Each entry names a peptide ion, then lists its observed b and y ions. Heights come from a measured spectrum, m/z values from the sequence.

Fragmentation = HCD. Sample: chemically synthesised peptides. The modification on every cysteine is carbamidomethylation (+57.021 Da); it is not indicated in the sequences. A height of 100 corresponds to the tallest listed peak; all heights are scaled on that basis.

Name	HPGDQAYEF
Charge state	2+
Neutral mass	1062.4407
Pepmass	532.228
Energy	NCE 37
m/z	intensidade (%)	atribuição
166.086	100	y1
235.119	61	b2
268.117	4	b5^2
292.140	2	b3
295.129	2	y2
303.635	2	b6^2
407.167	8	b4
535.226	34	b5
606.263	83	b6
769.326	26	b7
898.369	8	b8
END

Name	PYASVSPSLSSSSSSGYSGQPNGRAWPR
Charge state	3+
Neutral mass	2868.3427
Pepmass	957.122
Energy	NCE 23
m/z	intensidade (%)	atribuição
175.119	4	y1
261.123	26	b2
332.160	22	b3
419.193	14	b4
518.261	11	b5
605.293	12	b6
702.346	5	b7
723.355	4	y13^2
810.387	5	y15^2
984.451	9	y19^2
1084.509	9	y21^2
1133.036	89	y22^2
1176.552	100	y23^2
1226.086	27	y24^2
1269.602	35	y25^2
1305.121	56	y26^2
1386.652	7	y27^2
END

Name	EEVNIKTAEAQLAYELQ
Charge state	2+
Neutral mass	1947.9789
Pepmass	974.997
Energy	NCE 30
m/z	intensidade (%)	atribuição
147.076	88	y1
259.092	22	b2
260.160	100	y2
358.161	10	b3
389.203	8	y3
472.204	19	b4
507.759	1	b9^2
543.277	6	b10^2
552.266	17	y4
585.288	27	b5
607.307	45	b11^2
623.304	4	y5
663.849	30	b12^2
699.367	17	b13^2
713.383	4	b6
736.388	3	y6
780.899	2	b14^2
796.420	7	y14^2
814.430	13	b7
845.420	1	b15^2
864.446	2	y7
885.468	7	b8
1014.510	8	b9
1085.547	9	b10
1213.606	19	b11
1326.690	7	b12
1364.706	3	y12
1397.727	9	b13
1560.790	2	b14
1689.833	3	b15
END

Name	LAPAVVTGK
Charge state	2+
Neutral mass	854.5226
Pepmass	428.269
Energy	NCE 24
m/z	intensidade (%)	atribuição
147.113	3	y1
185.128	9	b2
204.134	1	y2
282.181	1	b3
305.182	1	y3
336.208	100	y7^2
371.727	2	y8^2
404.250	1	y4
503.319	2	y5
574.356	2	y6
671.409	17	y7
END

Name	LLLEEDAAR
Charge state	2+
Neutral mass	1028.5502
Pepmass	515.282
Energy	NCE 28
m/z	intensidade (%)	atribuição
175.119	1	y1
227.175	45	b2
246.156	1	y2
317.193	5	y3
340.259	5	b3
402.198	13	y7^2
432.220	7	y4
458.740	4	y8^2
469.302	2	b4
561.263	23	y5
598.345	1	b5
690.305	45	y6
803.389	100	y7
916.473	11	y8
END

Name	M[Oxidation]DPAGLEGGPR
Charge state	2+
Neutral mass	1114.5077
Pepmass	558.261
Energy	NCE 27
m/z	intensidade (%)	atribuição
263.070	48	b2
272.172	1	y2
329.193	2	y3
360.122	5	b3
386.215	11	y4
427.230	100	y9^2
431.159	5	b4
484.743	3	y10^2
488.181	2	b5
515.257	15	y5
601.265	4	b6
628.341	6	y6
685.363	31	y7
730.308	2	b7
756.400	15	y8
853.453	96	y9
968.480	7	y10
END

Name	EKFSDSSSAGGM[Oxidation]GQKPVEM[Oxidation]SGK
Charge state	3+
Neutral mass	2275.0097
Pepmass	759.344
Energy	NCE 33
m/z	intensidade (%)	atribuição
147.113	7	y1
204.134	13	y2
258.145	26	b2
291.166	26	y3
382.186	9	y7^2
405.213	63	b3
438.202	20	y4
446.234	12	y8^2
492.245	15	b4
567.244	15	y5
607.272	15	b5
640.802	7	y12^2
666.313	7	y6
669.313	18	y13^2
704.832	15	y14^2
748.348	23	y15^2
763.365	100	y7
791.864	20	y16^2
835.380	41	y17^2
891.460	29	y8
892.893	30	y18^2
936.409	73	y19^2
1009.943	91	y20^2
END

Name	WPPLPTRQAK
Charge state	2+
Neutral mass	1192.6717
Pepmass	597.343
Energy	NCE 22
m/z	intensidade (%)	atribuição
147.113	5	y1
284.139	57	b2
350.709	2	y6^2
381.192	3	b3
455.777	39	y8^2
494.276	14	b4
504.303	88	y9^2
524.290	5	b9^2
700.410	21	y6
813.494	2	y7
910.547	100	y8
1007.600	2	y9
1047.573	2	b9
END

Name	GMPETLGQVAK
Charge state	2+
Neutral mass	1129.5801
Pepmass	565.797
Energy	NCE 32
m/z	intensidade (%)	atribuição
147.113	9	y1
189.069	4	b2
218.150	8	y2
317.218	7	y3
445.277	2	y4
471.766	100	y9^2
502.298	19	y5
615.382	12	y6
716.430	54	y7
845.473	26	y8
942.525	33	y9
END

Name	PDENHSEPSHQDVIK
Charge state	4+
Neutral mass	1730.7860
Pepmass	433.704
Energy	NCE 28
m/z	intensidade (%)	atribuição
147.113	62	y1
213.087	13	b2
260.197	14	y2
297.119	19	b5^2
340.635	15	b6^2
359.265	13	y3
370.208	17	y6^2
377.488	14	b10^3
405.157	26	b7^2
420.174	12	b11^3
426.214	56	y11^3
456.173	13	b4
458.517	85	b12^3
462.251	62	y8^2
474.292	15	y4
491.539	30	b13^3
497.199	13	b9^2
545.585	100	y14^3
565.729	9	b10^2
570.288	21	y10^2
602.351	30	y5
687.271	43	b12^2
736.805	27	b13^2
END

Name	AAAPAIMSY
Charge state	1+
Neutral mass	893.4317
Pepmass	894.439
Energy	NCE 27
m/z	intensidade (%)	atribuição
269.113	11	y2
311.171	15	b4
382.208	58	b5
495.293	78	b6
513.238	17	y4
626.333	40	b7
681.328	100	y6
752.365	19	y7
END

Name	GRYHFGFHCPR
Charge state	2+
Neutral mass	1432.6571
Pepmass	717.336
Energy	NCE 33
m/z	intensidade (%)	atribuição
175.119	100	y1
214.130	22	b2
272.172	34	y2
432.202	18	y3
501.738	22	b8^2
529.243	28	y8^2
569.261	17	y4
581.754	17	b9^2
610.775	21	y9^2
661.320	14	b5
773.351	42	y6
865.410	19	b7
920.420	51	y7
1002.469	17	b8
1057.479	28	y8
1162.500	12	b9
1220.542	20	y9
END